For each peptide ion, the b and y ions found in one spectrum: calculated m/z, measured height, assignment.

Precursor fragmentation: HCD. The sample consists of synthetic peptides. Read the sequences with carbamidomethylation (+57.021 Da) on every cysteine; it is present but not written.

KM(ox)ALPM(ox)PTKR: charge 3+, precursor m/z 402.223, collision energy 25
175.119	70	y1
251.161	140	y4++
276.138	10	b2
279.159	300	b5++
303.214	30	y2
347.175	20	b3
352.677	40	b6++
373.205	220	y6++
404.262	60	y3
429.747	20	y7++
460.259	579	b4
465.266	70	y8++
501.314	999	y4
538.783	90	y9++
557.312	20	b5
648.350	40	y5
704.347	40	b6
745.403	100	y6

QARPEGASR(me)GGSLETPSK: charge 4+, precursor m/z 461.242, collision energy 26
147.113	190	y1
166.102	120	y3++
178.606	10	b3++
216.626	80	y4++
234.145	210	y2
331.198	869	y3
337.690	20	y6++
432.245	669	y4
484.257	20	b9++
496.255	90	y15+++
548.288	340	y16+++
561.288	370	y5
565.952	60	b17+++
566.801	340	y11++
571.967	999	y17+++
584.794	150	b12++
602.320	190	y12++
630.831	569	y13++
641.337	170	b13++
674.372	20	y6
695.352	110	y14++
705.858	170	b14++
743.878	80	y15++
756.382	100	b15++

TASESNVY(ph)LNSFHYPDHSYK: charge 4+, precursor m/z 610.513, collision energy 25
147.113	20	y1
173.092	350	b2
389.167	40	b4
503.237	30	y12+++
523.738	70	y8++
534.267	90	y4
584.247	110	y13+++
590.242	180	b6
597.272	110	y9++
617.270	270	y14+++
640.788	140	y10++
649.294	30	y5
655.284	40	y15+++
684.295	90	y16+++
689.310	200	b7
697.810	390	y11++
746.347	160	y6
754.352	579	y12++
756.320	150	y18+++
875.867	999	y13++
909.410	70	y7
925.401	150	y14++
932.340	30	b8
1025.938	180	y16++
1046.469	30	y8

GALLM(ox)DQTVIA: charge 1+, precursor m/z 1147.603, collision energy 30
242.150	999	b3
355.234	642	b4
502.269	877	b5
617.296	928	b6
745.355	520	b7
846.403	714	b8
945.471	693	b9
1058.555	143	b10

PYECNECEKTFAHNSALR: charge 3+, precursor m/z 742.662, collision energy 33
175.119	259	y1
261.123	558	b2
288.203	39	y2
349.191	208	y6++
359.240	52	y3
384.709	117	y7++
390.166	311	b3
446.272	182	y4
458.243	91	y8++
508.767	117	y9++
550.197	104	b4
560.315	519	y5
572.815	156	y10++
637.336	65	y11++
664.240	39	b5
697.374	597	y6
717.351	234	y12++
768.411	623	y7
781.873	182	y13++
793.282	78	b6
833.835	13	b13++
838.894	324	y14++
915.480	519	y8
918.909	687	y15++
953.313	13	b7
969.891	13	b16++
983.431	999	y16++
1016.527	636	y9
1064.962	701	y17++
1082.355	52	b8
1144.622	169	y10
1210.450	13	b9
1273.665	91	y11
1433.695	52	y12
1562.738	26	y13

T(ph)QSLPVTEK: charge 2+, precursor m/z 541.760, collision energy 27
147.113	150	y1
276.155	80	y2
287.166	30	y5++
310.080	50	b2
343.708	20	y6++
377.203	170	y3
397.112	20	b3
451.253	40	y8++
476.271	30	y4
573.324	999	y5
686.408	380	y6
773.440	559	y7
901.499	60	y8

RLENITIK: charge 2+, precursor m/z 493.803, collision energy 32
147.113	679	y1
260.197	310	y2
270.192	20	b2
313.685	30	b5++
361.245	120	y3
364.208	250	b6++
399.235	90	b3
513.278	579	b4
588.372	30	y5
626.362	589	b5
717.414	20	y6
727.410	999	b6
830.498	30	y7
840.494	430	b7

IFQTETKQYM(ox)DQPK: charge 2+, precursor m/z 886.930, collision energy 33
147.113	125	y1
244.166	999	y2
261.160	312	b2
372.224	162	y3
389.218	250	b3
487.251	100	y4
490.266	100	b4
570.290	125	b9++
577.779	50	y9++
619.309	37	b5
634.286	112	y5
642.300	25	y10++
692.824	162	y11++
720.356	25	b6
756.854	200	y12++
797.350	175	y6
830.388	350	y13++
925.408	212	y7
976.510	112	b8
1053.503	200	y8
1139.573	62	b9
1154.551	275	y9
1283.594	150	y10
1384.641	162	y11
1401.635	62	b11
1512.700	62	y12

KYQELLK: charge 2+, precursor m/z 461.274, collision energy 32
147.113	740	y1
260.197	284	y2
275.137	86	b4++
292.166	74	b2
373.281	197	y3
420.224	62	b3
502.324	173	y4
549.267	197	b4
630.382	358	y5
662.351	259	b5
775.435	136	b6
793.445	999	y6

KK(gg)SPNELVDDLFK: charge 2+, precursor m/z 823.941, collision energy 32
147.113	380	y1
294.181	799	y2
371.240	939	b2
399.709	90	b6++
407.265	300	y3
456.251	130	b7++
458.272	390	b3
505.785	120	b8++
522.292	360	y4
563.299	60	b9++
595.309	90	y10++
620.812	260	b10++
637.319	350	y5
677.354	110	b11++
736.388	290	y6
750.888	90	b12++
759.894	130	y12++
798.410	170	b6
849.472	220	y7
911.495	240	b7
978.514	150	y8
1010.563	200	b8
1092.557	140	y9
1125.590	180	b9
1189.610	999	y10
1240.617	390	b10
1276.642	959	y11
1353.701	300	b11
1500.769	140	b12
1518.780	160	y12

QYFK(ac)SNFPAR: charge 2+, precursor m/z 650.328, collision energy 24
175.119	60	y1
292.129	180	b2
343.209	490	y3
431.233	50	y7++
439.198	190	b3
490.277	210	y4
504.767	380	y8++
586.298	250	y9++
604.320	310	y5
691.352	999	y6
861.458	250	y7
1008.526	559	y8
1171.589	50	y9

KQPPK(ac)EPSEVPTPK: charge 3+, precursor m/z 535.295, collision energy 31
147.113	30	y1
221.637	20	y4++
244.166	420	y2
257.161	120	b2
311.190	150	b5++
345.213	30	y3
354.214	70	b3
375.711	50	b6++
427.735	719	y8++
442.266	440	y4
451.266	40	b4
541.334	190	y5
581.809	10	b10++
621.372	270	b5
625.835	80	y11++
670.377	210	y6
674.361	350	y12++
750.414	430	b6
757.409	360	y7
854.462	999	y8
983.504	100	y9
1063.542	40	b9

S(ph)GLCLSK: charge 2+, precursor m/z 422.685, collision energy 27
147.113	250	y1
234.145	310	y2
254.133	10	y4++
310.675	120	y5++
338.111	60	b3
347.229	160	y3
507.260	999	y4
620.344	170	y5
677.365	330	y6

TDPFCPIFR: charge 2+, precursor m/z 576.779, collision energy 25
217.082	70	b2
461.203	10	b4
468.742	999	y7++
526.255	30	y8++
532.324	120	y4
621.234	30	b5
692.355	120	y5
839.423	50	y6
936.476	130	y7